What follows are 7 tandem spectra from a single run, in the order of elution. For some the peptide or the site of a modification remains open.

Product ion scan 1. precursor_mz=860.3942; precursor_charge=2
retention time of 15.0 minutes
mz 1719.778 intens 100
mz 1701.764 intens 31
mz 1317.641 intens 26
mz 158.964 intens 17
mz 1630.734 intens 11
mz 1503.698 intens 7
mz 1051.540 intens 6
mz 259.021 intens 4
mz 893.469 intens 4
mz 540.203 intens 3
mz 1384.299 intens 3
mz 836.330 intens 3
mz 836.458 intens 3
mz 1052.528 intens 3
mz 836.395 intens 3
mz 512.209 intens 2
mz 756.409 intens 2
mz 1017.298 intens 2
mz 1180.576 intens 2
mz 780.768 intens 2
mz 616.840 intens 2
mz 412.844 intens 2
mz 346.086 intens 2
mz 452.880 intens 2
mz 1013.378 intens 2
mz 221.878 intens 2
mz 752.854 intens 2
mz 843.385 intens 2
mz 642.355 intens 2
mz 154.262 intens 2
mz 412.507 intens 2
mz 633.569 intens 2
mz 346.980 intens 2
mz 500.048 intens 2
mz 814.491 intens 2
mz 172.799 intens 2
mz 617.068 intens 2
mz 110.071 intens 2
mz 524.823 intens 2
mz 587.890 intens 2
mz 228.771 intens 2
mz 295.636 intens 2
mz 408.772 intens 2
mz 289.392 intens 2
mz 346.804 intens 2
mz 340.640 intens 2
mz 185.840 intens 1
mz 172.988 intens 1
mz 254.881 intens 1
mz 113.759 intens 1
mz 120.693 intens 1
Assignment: SEADHEGTHSTKRGHA [0.90]
Mods: none
Bonds covered: 7 of 15
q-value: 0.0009
Assigned peaks:
- immonium H, 110.07
- a5, 512.21
- b5, 540.20
- y7, 756.41
- y8, 893.47
- y10, 1051.54
- y11, 1180.58
- y12, 1317.64
- y14, 1503.70
- b15, 1630.73
- p, 1719.78

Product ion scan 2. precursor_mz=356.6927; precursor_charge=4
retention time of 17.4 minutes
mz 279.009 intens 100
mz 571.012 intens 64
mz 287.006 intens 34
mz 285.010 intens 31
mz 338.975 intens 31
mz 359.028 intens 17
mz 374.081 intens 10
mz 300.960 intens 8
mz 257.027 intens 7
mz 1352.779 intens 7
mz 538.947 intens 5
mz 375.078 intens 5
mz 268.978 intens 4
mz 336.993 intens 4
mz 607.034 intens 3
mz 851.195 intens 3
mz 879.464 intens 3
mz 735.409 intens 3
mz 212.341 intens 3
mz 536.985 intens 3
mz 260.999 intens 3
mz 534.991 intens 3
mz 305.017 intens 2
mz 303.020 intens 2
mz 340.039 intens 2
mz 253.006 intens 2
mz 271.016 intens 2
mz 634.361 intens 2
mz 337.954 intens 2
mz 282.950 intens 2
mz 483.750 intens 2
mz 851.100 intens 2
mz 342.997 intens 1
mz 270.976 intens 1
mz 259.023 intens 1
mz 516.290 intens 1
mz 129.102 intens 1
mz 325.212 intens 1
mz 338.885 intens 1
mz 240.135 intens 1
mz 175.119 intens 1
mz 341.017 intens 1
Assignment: EKVTSGSTTTTRR [0.90]
Mods: none
Bonds covered: 5 of 12
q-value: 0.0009
Assigned peaks:
- y1, 175.12
- b2-H2O, 240.14
- y9++, 483.75
- y4-NH3, 516.29
- y5, 634.36
- y6, 735.41
- y8, 879.46

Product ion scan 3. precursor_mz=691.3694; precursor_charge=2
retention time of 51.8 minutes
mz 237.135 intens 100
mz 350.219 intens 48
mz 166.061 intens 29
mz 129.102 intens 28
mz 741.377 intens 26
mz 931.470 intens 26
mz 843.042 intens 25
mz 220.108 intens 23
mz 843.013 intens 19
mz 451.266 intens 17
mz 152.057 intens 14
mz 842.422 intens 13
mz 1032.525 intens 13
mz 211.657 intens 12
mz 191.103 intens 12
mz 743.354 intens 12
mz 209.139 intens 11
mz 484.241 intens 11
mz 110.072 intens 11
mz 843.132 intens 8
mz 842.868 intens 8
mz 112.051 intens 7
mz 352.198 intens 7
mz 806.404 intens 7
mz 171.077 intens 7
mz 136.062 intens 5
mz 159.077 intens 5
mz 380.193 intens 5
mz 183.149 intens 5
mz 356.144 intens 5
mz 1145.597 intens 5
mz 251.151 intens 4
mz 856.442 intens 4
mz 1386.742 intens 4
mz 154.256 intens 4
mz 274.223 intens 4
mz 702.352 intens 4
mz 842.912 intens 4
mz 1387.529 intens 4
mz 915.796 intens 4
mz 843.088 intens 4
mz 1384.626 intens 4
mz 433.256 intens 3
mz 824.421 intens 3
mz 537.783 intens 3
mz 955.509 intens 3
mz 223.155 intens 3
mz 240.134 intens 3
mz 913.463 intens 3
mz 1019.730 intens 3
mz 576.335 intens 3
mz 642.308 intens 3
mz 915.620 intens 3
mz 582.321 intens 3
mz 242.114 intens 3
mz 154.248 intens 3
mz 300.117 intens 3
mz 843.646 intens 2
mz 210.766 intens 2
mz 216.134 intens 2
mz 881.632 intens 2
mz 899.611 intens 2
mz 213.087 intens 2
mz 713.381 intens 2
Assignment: VHLTPEEKSAVTA [0.90]
Mods: none
Bonds covered: 5 of 12
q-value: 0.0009
Assigned peaks:
- immonium H, 110.07
- internal SA, 159.08
- y2, 191.10
- a2, 209.14
- internal KS, 216.13
- internal HL-CO, 223.16
- b2, 237.14
- internal HL, 251.15
- b3, 350.22
- internal HLT, 352.20
- internal PEE, 356.14
- b4-H2O, 433.26
- b4, 451.27
- internal PEEK, 484.24
- b10-H2O++, 537.78
- y6, 576.34
- internal PEEKSA, 642.31
- b7, 806.40
- y9-H2O, 913.46
- y9, 931.47
- y10, 1032.53
- y11, 1145.60

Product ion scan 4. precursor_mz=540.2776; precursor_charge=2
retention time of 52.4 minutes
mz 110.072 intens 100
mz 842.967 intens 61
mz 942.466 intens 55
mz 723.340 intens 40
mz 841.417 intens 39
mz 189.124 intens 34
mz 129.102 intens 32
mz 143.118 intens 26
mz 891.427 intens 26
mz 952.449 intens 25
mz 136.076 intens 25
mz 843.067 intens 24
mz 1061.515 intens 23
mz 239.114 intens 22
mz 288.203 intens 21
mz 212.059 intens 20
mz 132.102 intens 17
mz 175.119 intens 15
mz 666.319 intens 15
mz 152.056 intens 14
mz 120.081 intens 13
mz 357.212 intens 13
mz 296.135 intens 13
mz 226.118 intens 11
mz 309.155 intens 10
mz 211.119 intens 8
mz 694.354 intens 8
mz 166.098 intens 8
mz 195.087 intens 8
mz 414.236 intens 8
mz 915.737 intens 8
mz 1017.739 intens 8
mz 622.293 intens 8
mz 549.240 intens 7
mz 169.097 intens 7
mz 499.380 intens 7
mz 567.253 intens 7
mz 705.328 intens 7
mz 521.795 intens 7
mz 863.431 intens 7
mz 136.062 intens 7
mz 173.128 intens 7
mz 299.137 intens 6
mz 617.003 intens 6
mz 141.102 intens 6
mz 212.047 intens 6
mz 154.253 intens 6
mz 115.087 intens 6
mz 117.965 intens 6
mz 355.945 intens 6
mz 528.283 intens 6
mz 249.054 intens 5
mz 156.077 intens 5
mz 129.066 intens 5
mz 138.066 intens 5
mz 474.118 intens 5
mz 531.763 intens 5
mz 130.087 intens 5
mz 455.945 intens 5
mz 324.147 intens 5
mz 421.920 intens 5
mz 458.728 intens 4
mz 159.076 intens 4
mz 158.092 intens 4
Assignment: APGAPGSQGAPGL [0.60]; else APGAPGSQGPAGL [0.40]
The order of two neighbouring residues is in doubt.
Assigned peaks for the first candidate:
- y1, 132.10
- a2, 141.10
- b2, 169.10
- y2, 189.12
- b3, 226.12
- y4, 357.21
- y5, 414.24
- p-NH3++, 531.76
- b8, 666.32
- b9-H2O, 705.33
- b9, 723.34
- a11, 863.43
- b11, 891.43

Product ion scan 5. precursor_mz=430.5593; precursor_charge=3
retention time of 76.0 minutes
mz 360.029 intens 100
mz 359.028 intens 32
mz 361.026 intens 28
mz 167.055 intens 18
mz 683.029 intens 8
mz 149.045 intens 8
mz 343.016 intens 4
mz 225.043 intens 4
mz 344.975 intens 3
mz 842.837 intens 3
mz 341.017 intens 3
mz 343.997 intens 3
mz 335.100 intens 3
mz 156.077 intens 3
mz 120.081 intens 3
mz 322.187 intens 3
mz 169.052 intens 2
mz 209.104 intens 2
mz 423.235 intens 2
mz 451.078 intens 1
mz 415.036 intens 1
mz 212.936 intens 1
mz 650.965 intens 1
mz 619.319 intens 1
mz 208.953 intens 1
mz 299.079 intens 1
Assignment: AHLPAEFTPAVH [0.90]
Mods: none
Bonds covered: 5 of 11
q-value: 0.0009
Assigned peaks:
- immonium F, 120.08
- y1, 156.08
- b2, 209.10
- b3, 322.19
- y4, 423.24
- b6, 619.32

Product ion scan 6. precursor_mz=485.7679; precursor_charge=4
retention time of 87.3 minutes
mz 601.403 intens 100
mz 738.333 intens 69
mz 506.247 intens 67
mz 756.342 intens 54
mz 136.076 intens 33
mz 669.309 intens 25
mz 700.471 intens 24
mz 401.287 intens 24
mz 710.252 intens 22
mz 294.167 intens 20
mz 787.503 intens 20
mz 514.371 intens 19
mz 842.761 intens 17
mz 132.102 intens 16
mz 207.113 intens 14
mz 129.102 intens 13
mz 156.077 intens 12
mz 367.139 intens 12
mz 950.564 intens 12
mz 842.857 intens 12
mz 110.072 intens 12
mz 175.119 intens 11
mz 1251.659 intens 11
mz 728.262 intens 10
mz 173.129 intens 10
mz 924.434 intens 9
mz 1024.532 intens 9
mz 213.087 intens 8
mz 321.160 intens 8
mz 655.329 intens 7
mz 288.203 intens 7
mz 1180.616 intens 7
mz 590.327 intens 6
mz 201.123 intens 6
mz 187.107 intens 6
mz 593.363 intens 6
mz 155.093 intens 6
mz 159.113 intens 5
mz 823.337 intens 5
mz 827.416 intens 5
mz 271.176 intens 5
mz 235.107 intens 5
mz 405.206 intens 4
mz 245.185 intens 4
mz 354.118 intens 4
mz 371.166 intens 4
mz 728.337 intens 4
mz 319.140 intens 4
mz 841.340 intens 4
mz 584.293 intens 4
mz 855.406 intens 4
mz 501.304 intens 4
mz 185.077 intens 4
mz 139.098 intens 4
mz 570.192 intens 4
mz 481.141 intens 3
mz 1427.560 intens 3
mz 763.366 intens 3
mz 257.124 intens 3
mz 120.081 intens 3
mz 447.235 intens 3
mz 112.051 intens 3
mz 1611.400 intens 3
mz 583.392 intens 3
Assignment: AYQKVVAGVANALAHKYH [0.99]
Mods: none
Bonds covered: 10 of 17
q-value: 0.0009
Assigned peaks:
- immonium H, 110.07
- immonium Y, 136.08
- y1, 156.08
- a2, 207.11
- b2, 235.11
- y2, 319.14
- y3, 447.24
- y4, 584.29
- b5, 590.33
- y5, 655.33
- y9, 1024.53
- y11, 1180.62
- y12, 1251.66

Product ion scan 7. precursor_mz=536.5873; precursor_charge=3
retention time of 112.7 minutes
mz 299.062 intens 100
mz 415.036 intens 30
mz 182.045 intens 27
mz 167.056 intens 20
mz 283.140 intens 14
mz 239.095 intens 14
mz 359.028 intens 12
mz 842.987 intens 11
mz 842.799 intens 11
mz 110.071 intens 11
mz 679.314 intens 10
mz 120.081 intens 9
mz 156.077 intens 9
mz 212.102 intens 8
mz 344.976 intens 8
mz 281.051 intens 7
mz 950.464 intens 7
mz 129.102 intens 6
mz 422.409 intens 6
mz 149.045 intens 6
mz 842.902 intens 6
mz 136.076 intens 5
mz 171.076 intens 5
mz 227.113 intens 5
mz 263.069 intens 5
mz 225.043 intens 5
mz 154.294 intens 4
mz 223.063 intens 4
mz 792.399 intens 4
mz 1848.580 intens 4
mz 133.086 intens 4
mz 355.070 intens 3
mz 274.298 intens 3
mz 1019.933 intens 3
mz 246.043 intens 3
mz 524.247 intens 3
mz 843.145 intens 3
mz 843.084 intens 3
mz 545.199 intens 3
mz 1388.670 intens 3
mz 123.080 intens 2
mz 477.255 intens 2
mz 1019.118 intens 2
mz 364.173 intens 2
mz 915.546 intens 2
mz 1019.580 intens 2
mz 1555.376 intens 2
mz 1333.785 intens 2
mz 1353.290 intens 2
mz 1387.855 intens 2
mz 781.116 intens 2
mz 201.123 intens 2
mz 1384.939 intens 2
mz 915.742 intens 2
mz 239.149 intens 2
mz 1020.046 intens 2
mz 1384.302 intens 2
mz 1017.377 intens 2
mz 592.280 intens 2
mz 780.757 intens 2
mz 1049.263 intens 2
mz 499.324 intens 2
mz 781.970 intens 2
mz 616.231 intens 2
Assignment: DM(+15.99)PNALSALSDLHAH [0.90]
Mods: oxidation on M2
Bonds covered: 10 of 14
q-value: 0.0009
Assigned peaks:
- immonium H, 110.07
- y1, 156.08
- y2, 227.11
- b2, 263.07
- y3, 364.17
- y4, 477.26
- b5, 545.20
- y5, 592.28
- y6, 679.31
- y7, 792.40
- y9, 950.46
- b14-CH4SO, 1388.67

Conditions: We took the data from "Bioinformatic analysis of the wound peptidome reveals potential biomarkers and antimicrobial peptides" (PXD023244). Species: Homo sapiens. The study characterizes the low molecular weight peptidome of human wound fluids (sterile acute drainage fluid after mastectomy, and dressing fluid from non-infected and infected facial skin graft wounds) to find biomarkers and antimicrobial peptides. The sample: material: wound fluid; method: Q Exactive HF-X, label free, data-dependent acquisition. Prep note: protease digestion skipped.